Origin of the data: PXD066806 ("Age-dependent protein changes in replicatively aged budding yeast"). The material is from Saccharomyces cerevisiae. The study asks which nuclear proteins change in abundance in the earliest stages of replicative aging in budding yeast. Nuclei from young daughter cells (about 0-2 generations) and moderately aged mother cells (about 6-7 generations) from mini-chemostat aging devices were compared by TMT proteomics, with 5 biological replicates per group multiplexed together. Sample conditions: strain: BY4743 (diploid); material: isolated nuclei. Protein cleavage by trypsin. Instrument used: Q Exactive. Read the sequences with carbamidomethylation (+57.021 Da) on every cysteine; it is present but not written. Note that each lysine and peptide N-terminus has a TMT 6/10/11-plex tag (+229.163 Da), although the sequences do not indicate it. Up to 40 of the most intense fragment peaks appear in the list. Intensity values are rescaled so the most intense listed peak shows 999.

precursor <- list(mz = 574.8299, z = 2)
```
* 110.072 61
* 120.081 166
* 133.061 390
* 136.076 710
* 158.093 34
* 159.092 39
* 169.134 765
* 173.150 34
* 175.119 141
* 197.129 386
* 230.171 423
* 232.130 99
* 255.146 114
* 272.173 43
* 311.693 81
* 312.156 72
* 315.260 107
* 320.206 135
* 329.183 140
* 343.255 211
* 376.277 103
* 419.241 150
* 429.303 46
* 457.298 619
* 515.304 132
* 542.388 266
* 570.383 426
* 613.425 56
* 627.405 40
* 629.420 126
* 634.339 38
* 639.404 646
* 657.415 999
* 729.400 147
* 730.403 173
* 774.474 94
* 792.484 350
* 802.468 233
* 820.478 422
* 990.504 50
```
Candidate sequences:
1. LNISYPVN 99%
Share of listed intensity explained: 80% | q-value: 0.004 | Protein match: Small ribosomal subunit protein eS6A (RPS6A, P0CX37) | Residues: 3-10 | Order taken from the database: none
Identified fragments: 657.415 b4 | 169.134 internal PV-CO | 136.076 Y immonium | 639.404 b4-H2O | 457.298 b2 | 570.383 b3 | 230.171 tag ion | 820.478 b5 | 133.061 y1 | 197.129 internal PV | 792.484 a5 | 542.388 a3 | 802.468 b5-H2O | 343.255 b1 | 329.183 y3 | 629.420 a4 | 315.260 a1 | 232.130 y2 | 312.156 y3-NH3 | 429.303 a2